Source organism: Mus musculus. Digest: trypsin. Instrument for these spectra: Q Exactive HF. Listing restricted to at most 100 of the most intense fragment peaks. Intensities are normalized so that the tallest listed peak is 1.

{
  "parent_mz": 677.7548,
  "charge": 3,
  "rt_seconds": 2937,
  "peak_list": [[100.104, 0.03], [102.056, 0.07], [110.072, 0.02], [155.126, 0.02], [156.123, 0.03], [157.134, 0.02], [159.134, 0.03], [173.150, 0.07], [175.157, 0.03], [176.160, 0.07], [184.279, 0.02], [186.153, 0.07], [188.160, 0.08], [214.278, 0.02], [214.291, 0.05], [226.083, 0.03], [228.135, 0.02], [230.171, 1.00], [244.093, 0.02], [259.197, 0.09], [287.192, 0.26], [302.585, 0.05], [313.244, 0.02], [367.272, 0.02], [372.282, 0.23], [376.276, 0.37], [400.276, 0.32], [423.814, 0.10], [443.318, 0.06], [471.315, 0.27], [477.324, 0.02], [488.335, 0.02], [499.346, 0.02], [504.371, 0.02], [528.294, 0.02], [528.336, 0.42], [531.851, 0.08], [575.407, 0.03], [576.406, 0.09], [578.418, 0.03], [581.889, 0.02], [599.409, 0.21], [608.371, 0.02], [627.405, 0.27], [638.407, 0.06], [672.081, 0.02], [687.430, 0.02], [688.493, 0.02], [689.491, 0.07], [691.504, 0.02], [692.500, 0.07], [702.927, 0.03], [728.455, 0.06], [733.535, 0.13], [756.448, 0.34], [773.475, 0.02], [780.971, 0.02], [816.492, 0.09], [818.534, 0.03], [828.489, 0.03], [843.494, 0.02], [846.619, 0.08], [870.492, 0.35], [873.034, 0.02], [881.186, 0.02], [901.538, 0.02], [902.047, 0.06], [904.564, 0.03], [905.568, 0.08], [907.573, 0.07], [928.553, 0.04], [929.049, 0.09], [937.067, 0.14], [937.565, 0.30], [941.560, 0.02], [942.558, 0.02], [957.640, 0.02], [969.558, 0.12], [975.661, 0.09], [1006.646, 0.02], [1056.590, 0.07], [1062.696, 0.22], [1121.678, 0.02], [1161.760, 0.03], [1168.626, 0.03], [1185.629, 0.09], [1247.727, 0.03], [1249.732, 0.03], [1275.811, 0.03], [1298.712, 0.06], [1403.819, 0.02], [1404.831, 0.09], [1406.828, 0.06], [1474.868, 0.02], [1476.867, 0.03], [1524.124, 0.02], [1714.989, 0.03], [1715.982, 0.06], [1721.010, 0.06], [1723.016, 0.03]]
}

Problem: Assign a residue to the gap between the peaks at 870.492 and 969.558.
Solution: With a residue mass of 99.068, valine (V) matches the gap of 99.066.

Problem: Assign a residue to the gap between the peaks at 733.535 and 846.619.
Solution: Here the gap is 113.084, a match for leucine or isoleucine (L/I) with its residue mass of 113.084.

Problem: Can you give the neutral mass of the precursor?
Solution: 2030.243 Da, where the mass equals 3 times (m/z − 1.00728).

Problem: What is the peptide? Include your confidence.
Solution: [TMT6plex]-GLAGVENVSELK[TMT6plex]K[TMT6plex] - 0.99

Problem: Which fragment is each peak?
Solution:
230.17	tag ion
528.34	b4+
376.28	y1+
870.49	b7+
756.45	b6+
400.28	b2+
471.32	b3+
627.41	b5+
287.19	b1+
372.28	a2+
1062.70	y5+
599.41	a5+
733.54	y2+
969.56	b8+
423.81	y3++
975.66	y4+
1185.63	b10+
259.20	a1+
816.49	y11++
846.62	y3+
531.85	y5++
1056.59	b9+
102.06	imm E
728.46	a6+
1298.71	b11+
443.32	a3+
638.41	y7++
1275.81	y7+
1161.76	y6+
828.49	b12++
702.93	y8++
226.08	EN-H2O internal
244.09	EN internal
672.08	prec-NH3+++
367.27	y2++
780.97	y10++
488.34	y4++
687.43	SELK[TMT6plex] internal
873.03	y12++
941.56	a8+
228.14	AGV internal

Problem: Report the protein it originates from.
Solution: Glycogen phosphorylase, muscle form (Pygm, Q9WUB3), residues 18 to 30.

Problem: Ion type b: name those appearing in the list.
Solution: b1, b2, b3, b4, b5, b6, b7, b8, b9, b10, b11 and b12.

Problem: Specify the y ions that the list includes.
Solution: y1, y2, y3, y4, y5, y6, y7, y8, y10, y11 and y12.